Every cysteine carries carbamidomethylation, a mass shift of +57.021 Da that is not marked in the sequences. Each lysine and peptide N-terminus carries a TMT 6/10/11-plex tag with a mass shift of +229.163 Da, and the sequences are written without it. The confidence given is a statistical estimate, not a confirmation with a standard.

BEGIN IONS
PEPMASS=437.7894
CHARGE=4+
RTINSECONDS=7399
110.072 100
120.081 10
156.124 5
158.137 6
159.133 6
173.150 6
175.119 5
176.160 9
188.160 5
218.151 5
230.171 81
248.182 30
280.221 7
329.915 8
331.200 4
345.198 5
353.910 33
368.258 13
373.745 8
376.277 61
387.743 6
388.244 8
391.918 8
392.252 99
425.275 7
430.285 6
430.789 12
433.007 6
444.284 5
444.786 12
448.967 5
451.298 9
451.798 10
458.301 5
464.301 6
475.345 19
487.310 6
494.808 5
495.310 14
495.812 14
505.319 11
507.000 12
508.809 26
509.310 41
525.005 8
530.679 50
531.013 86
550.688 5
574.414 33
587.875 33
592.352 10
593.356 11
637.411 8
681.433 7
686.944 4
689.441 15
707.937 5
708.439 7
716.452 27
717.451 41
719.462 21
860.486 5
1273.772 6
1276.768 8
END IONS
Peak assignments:
y1 +K 376.277
y2 +V 475.345
y3 +V 574.414
y4 +D 689.441
b3+++ +KKD 353.910
b4++ +D 587.875
b4+++ 392.252
b5++ +V 637.411
b5+++ 425.275
b6++ +V 686.944
b6+++ 458.301
tag ion 230.171
Proposed peptides: {"KKDDVVK": "probable"}
Mass error: -5.4 ppm
Matched intensity: 35%
Protein match: V-type proton ATPase subunit G (VMA10, P48836)
Location: 90-96
Organism: Saccharomyces cerevisiae
Measured neutral mass: 1747.128 Da

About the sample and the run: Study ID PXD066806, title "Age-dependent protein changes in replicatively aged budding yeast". Sample from Saccharomyces cerevisiae. Experimental condition: strain: BY4743 (diploid); material: isolated nuclei. Enzyme used for proteolysis: trypsin. Mass spectrometer used: Q Exactive.